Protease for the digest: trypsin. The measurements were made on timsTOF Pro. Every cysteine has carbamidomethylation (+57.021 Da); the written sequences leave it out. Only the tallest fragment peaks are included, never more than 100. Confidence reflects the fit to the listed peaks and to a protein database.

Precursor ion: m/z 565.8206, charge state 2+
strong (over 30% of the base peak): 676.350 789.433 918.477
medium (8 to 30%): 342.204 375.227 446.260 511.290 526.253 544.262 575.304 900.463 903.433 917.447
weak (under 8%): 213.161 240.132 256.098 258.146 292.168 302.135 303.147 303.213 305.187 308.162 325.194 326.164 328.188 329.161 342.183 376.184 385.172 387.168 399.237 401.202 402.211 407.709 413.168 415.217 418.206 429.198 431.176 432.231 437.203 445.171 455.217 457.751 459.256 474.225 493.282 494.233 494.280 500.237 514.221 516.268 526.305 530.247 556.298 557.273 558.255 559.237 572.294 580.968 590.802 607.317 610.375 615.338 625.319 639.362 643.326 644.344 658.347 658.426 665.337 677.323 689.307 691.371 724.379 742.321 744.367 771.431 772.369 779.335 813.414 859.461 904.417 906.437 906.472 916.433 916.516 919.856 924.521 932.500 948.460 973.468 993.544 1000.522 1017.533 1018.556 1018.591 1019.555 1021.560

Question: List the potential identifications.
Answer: LVEITEAVEK [99%]

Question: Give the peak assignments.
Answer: b2 (213.16), y2-H2O (258.15), internal TEA (302.14), b3 (342.20), y3 (375.23), internal TEAV (401.20), internal ITEA (415.22), internal EAVE (429.20), y4 (446.26), y5 (575.30), y6-H2O (658.35), y6 (676.35), y7-H2O (771.43), y7 (789.43), y8-H2O (900.46), y8 (918.48), y9-NH3 (1000.52), y9 (1017.53)

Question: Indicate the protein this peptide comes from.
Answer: RNA ligase domain-containing protein (XAT740_LOCUS20774, A0A814SI45, Adineta ricciae), residues 208 to 217.